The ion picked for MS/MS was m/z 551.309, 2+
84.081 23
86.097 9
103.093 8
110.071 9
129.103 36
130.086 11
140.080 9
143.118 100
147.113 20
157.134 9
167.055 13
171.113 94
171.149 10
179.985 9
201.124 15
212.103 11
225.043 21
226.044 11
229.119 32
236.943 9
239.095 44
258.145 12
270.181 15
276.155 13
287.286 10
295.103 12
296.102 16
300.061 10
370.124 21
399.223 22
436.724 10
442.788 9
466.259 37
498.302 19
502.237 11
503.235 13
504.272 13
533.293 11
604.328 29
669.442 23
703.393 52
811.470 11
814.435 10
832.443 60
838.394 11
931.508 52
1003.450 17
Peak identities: 147.113 y(1) | 276.155 y(2) | 533.293 y(4) | 604.328 y(5) | 703.393 y(6) | 832.443 y(7) | 931.508 y(8) | 466.259 y(8) 2+ | 171.113 b(2) | 270.181 b(3) | 399.223 b(4) | 129.103 y(1)-H2O | 130.086 y(1)-NH3 | 258.145 y(2)-H2O | 814.435 y(7)-H2O | 143.118 a(2) | 201.124 int(VE-CO) | 229.119 int(VE) | 84.081 Imm-K-NH3
Likeliest peptide: AVVEVAKEEK (confidence 99%)
Theoretical neutral mass: 1100.6077 Da
Backbone bonds with an ion: 7 of 9
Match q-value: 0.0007
Precursor neutral mass: 1100.603 Da
Termini: one end was not made by the enzyme

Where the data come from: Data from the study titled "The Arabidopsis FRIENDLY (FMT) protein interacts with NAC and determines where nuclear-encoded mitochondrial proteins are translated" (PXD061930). The specimen is from Arabidopsis thaliana. The sample: material: seedlings; time: 8 days growth, 6 h biotin labelling; medium: liquid medium; extract: streptavidin-purified biotinylated proteins, on-bead trypsin digest. Digestion: trypsin. Mass spectrometer: Q Exactive Plus.